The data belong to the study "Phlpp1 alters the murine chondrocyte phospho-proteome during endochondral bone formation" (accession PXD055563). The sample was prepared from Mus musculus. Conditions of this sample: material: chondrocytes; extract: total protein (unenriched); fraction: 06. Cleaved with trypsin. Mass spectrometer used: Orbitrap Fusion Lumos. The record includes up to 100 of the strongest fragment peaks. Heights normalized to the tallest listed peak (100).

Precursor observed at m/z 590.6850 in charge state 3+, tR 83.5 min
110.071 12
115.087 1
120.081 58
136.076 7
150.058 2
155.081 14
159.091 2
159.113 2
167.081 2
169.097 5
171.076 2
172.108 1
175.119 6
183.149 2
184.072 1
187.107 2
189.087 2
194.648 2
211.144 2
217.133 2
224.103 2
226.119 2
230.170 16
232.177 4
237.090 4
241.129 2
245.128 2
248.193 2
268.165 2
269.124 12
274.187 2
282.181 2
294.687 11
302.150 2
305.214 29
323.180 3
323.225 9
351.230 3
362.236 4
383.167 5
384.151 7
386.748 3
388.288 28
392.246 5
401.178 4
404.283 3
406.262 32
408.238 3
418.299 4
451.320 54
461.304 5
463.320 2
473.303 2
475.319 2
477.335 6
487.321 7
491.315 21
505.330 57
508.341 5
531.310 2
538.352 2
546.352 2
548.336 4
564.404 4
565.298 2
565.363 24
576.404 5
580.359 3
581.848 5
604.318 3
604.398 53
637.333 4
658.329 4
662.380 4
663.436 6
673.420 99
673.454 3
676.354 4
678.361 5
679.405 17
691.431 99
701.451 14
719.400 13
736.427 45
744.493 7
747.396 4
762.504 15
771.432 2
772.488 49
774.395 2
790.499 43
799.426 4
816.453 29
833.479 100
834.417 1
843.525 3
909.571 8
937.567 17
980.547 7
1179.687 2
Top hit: (tmtpro)-TVVSVFPGNNK(tmtpro) [very high]
PTMs: a TMTpro tag on the N-terminus and a TMTpro tag on K11 | Molecular formula: C68[13C]14H134N16[15N]4O22 | Calculated mass: 1769.0333 Da | Precursor error: -0.1 ppm | Matched intensity: 76% | Cleavages seen: 10 of 10 | Protein's organism: Mus musculus | Observed mass: 1769.033 Da | Order taken from the database: none
Peak annotations: 120.081 = imm F, 155.081 = int. PG, 159.113 = int. VS-CO, 169.097 = int. VS-H2O, 187.107 = int. VS, 217.133 = int. FP-CO, 245.128 = int. FP, 269.124 = int. PGN, 302.150 = int. FPG, 305.214 = intact tag, 383.167 = int. PGNN, 406.262 = b1, 451.320 = y1, 477.335 = a2, 487.321 = b2-H2O, 505.330 = b2, 548.336 = y2-NH3, 565.363 = y2, 576.404 = a3, 604.398 = b3, 662.380 = y3-NH3, 663.436 = a4, 673.420 = b4-H2O, 679.405 = y3, 691.431 = b4, 719.400 = y4-NH3, 736.427 = y4, 762.504 = a5, 772.488 = b5-H2O, 790.499 = b5, 816.453 = y5-NH3, 833.479 = y5, 909.571 = a6, 937.567 = b6, 980.547 = y6